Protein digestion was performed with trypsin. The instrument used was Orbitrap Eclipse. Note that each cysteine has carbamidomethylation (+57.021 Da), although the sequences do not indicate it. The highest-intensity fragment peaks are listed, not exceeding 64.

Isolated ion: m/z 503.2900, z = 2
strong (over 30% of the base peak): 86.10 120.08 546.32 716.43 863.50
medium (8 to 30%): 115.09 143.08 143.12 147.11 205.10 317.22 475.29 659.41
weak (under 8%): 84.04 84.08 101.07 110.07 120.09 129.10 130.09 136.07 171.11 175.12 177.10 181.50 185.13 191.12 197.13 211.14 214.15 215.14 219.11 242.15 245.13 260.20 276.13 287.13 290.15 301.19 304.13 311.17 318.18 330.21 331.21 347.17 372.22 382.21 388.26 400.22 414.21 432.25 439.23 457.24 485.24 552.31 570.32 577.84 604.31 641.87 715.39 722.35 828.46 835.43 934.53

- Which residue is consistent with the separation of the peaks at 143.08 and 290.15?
  Measured gap 147.07 versus residue mass 147.07: a match to phenylalanine (F).

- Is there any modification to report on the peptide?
  Modifications to report: none.

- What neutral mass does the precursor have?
  1004.565 Da [(m/z − 1.00728) × 2].

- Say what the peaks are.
  120.08 (immonium F) | 716.43 (y8) | 546.32 (y6) | 863.50 (y9) | 86.10 (immonium L/I) | 659.41 (y7) | 115.09 (a2) | 475.29 (y5) | 143.08 (b2) | 205.10 (internal-FG) | 317.22 (y3) | 143.12 (internal-GL-CO) | 147.11 (y1) | 191.12 (internal-AF-CO) | 432.25 (y9++) | 276.13 (internal-AFG) | 388.26 (y4) | 129.10 (y1-H2O) | 347.17 (b4) | 287.13 (internal-ASAG) | 318.18 (internal-FGL) | 177.10 (internal-FG-CO) | 171.11 (internal-GL) | 130.09 (y1-NH3) | 219.11 (internal-AF) | 84.08 (immonium K-NH3) | 260.20 (y2) | 934.53 (y10) | 242.15 (internal-GLA) | 290.15 (b3) | 330.21 (y7++) | 185.13 (internal-LA)

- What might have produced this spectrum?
  AAFGLASAGIK (very strong)

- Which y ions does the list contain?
  y1, y2, y3, y4, y5, y6, y7, y8, y9 and y10.

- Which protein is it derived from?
  Succinate dehydrogenase [ubiquinone] flavoprotein subunit, mitochondrial (TGME49_215590, A0A125YI83), residues 88 to 98.

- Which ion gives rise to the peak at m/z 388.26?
  m/z 388.26 is identified as y4, representing the last 4 residues (AGIK), charge 1+.

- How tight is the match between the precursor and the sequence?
  Theory gives m/z 503.2900; the error is then 0.0 ppm.